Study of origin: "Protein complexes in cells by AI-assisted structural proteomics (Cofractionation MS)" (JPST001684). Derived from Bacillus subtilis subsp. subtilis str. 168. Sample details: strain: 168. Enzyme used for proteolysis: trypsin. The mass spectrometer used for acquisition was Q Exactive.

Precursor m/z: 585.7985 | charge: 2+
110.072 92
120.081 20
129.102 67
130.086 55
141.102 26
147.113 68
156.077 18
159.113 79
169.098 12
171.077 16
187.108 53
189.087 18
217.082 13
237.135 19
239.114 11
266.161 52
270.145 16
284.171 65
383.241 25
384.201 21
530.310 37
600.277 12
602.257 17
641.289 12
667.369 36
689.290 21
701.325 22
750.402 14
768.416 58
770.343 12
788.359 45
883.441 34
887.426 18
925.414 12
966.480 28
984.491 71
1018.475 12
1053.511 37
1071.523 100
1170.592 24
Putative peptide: VSTDTHFVHK, 99%
PTMs: none | Molecular formula: C52H79N15O16 | Calculated monoisotopic mass: 1169.5829 Da | Intensity explained: 90% | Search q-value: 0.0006 | Protein match: Alkyl hydroperoxide reductase C (ahpC, P80239) | Protein positions: 71-80 | Organism: Bacillus subtilis | Observed mass: 1169.582 Da | Termini: one end was not made by the enzyme | Order not fixed by the main ion series: none
Annotation: 110.072 [Imm-H], 120.081 [Imm-F], 129.102 [y1-H2O], 130.086 [y1-NH3], 147.113 [y1], 159.113 [a2], 169.098 [b2-H2O], 171.077 [int ST-H2O], 187.108 [b2], 189.087 [int ST], 217.082 [int TD], 237.135 [int VH], 239.114 [int TH], 266.161 [y2-H2O], 270.145 [b3-H2O], 284.171 [y2], 383.241 [y3], 384.201 [int HFV], 530.310 [y4], 641.289 [b6], 667.369 [y5], 750.402 [y6-H2O], 768.416 [y6], 770.343 [b7-H2O], 788.359 [b7], 883.441 [y7], 887.426 [b8], 966.480 [y8-H2O], 984.491 [y8], 1053.511 [y9-H2O], 1071.523 [y9], 1170.592 [parent]